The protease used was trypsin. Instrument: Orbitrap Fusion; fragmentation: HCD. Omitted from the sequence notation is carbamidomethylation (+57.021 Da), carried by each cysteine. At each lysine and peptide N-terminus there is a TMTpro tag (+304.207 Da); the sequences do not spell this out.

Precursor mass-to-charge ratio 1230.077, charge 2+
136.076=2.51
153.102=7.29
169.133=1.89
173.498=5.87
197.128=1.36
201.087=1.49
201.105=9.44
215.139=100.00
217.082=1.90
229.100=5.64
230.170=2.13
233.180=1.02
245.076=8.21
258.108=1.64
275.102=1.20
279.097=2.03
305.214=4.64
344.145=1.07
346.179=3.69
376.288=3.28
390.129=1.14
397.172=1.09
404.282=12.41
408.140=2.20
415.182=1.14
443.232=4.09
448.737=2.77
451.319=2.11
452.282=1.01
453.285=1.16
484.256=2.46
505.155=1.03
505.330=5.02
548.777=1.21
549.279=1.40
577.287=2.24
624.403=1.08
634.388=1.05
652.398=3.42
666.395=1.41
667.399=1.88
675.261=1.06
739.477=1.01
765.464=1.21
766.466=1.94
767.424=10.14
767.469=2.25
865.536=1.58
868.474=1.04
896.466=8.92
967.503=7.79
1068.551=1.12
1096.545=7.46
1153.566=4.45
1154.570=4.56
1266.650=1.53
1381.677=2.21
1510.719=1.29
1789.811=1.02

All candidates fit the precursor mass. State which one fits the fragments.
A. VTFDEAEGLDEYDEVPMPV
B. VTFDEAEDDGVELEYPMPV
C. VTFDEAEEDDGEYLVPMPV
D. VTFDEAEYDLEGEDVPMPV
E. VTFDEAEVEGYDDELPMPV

Option: A; peptide: VTFDEAEGLDEYDEVPMPV. The counts of b and y ions that match are 14 for A, 10 for B, 10 for C, 10 for D and 11 for E.

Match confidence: 99%
Explained peaks:
- 215.139: y2+
- 404.282: b1+
- 767.424: b4+
- 201.105: int. PM-CO
- 896.466: b5+
- 245.076: int. DE
- 967.503: b6+
- 1096.545: b7+
- 229.100: int. PM
- 505.330: b2+
- 305.214: whole tag
- 1154.570: b8+ M+1
- 1153.566: b8+
- 443.232: y4+
- 346.179: y3+
- 652.398: b3+
- 376.288: a1+
- 136.076: Y immonium
- 1381.677: b10+
- 408.140: int. DEY
- 279.097: int. YD
- 217.082: int. DE-CO
- 258.108: int. AEG
- 1266.650: b9+
- 201.087: int. EA
- 197.128: y2-H2O+
- 1510.719: b11+
- 390.129: int. DEY-H2O
- 415.182: int. EGLD
- 1068.551: a7+
- 624.403: a3+
- 344.145: int. DEV
- 634.388: b3-H2O+
- 868.474: a5+